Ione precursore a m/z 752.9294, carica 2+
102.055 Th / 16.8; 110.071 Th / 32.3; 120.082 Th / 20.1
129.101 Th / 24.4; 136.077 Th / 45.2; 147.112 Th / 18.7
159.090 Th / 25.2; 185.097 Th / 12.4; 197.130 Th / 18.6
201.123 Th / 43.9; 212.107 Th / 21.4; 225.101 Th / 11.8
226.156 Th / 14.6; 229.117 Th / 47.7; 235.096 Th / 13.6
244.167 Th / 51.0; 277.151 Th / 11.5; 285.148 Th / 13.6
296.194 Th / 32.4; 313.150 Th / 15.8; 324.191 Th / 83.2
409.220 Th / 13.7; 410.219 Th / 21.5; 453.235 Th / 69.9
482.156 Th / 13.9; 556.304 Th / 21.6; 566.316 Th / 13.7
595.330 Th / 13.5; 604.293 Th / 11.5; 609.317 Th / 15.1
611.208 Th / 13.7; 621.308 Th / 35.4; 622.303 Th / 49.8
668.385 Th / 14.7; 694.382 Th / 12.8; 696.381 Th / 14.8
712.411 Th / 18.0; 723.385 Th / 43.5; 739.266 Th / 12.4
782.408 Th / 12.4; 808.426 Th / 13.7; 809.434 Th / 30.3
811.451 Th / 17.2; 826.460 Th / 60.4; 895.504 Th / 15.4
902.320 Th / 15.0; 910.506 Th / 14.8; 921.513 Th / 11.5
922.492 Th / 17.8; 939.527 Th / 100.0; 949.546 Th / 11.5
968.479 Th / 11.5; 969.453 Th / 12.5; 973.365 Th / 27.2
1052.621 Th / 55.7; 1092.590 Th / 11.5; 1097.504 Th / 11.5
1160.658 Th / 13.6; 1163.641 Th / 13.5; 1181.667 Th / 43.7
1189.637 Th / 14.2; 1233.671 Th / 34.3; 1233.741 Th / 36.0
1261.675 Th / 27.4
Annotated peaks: 102.055 -> Imm-E | 129.101 -> y1-H2O | 147.112 -> y1 | 197.130 -> a2 | 201.123 -> internal VE-CO | 226.156 -> y2-H2O | 229.117 -> internal VE | 244.167 -> y2 | 296.194 -> a3 | 313.150 -> internal PNT | 324.191 -> b3 | 453.235 -> b4 | 556.304 -> y5 | 566.316 -> b5 | 712.411 -> y6 | 809.434 -> y7-NH3 | 826.460 -> y7 | 921.513 -> y8-H2O | 922.492 -> y8-NH3 | 939.527 -> y8 | 949.546 -> b8 | 1052.621 -> y9 | 1160.658 -> b10 | 1163.641 -> y10-H2O | 1181.667 -> y10 | 1261.675 -> b11
Ranked matches:
  [Gln->pyro-Glu]-QLVEIINRPNTPK - 0.99
Modified residues: cyclisation to pyroglutamate on the N-terminus
Elemental formula: C67H113N19O20
Bonds covered: 9 of 12
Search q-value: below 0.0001
Measured neutral mass: 1503.844 Da

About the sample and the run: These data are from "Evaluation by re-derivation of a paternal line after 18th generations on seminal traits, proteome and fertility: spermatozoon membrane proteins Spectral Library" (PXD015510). The material is from Oryctolagus cuniculus cuniculus. The sample: strain: paternal line R; material: spermatozoa. Digestion enzyme: trypsin. Measurements were performed with TripleTOF 5600 as the instrument.